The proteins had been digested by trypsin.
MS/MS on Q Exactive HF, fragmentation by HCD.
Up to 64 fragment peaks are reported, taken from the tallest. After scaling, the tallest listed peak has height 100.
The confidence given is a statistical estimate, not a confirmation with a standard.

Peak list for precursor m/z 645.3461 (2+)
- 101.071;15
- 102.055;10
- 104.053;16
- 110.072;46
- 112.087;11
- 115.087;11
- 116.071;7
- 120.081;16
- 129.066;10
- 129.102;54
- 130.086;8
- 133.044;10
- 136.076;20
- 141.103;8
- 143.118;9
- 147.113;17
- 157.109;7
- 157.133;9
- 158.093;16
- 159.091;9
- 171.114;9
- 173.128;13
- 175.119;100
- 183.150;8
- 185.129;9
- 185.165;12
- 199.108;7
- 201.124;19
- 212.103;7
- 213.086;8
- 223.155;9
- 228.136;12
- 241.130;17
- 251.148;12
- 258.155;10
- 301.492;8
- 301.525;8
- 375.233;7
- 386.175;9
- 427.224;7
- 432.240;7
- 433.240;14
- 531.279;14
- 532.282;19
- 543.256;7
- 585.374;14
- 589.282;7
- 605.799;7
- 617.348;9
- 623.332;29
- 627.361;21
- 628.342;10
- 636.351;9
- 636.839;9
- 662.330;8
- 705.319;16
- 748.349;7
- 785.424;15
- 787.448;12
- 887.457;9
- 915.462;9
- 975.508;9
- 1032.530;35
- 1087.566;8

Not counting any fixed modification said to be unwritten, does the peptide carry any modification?
None to report.

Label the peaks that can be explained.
[(175.12, "y1"), (375.23, "y3"), (585.37, "y5"), (787.45, "y7"), (975.51, "y9"), (1032.53, "y10"), (258.16, "b2"), (705.32, "b7"), (915.46, "b9"), (157.11, "y1-H2O"), (158.09, "y1-NH3"), (241.13, "b2-NH3"), (887.46, "a9"), (636.35, "parent-H2O++"), (636.84, "parent-NH3++"), (104.05, "immonium M"), (112.09, "immonium R-NH3")]

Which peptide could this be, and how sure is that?
TRGGMAMPITVR
Chance of being right: 0.99

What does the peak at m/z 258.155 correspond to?
m/z 258.155 is labelled b2, which refers to the first 2 residues (TR), charge 1+.

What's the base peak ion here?
The ion y1 gives the peak at m/z 175.119; it corresponds to the last residue (R), charge 1+.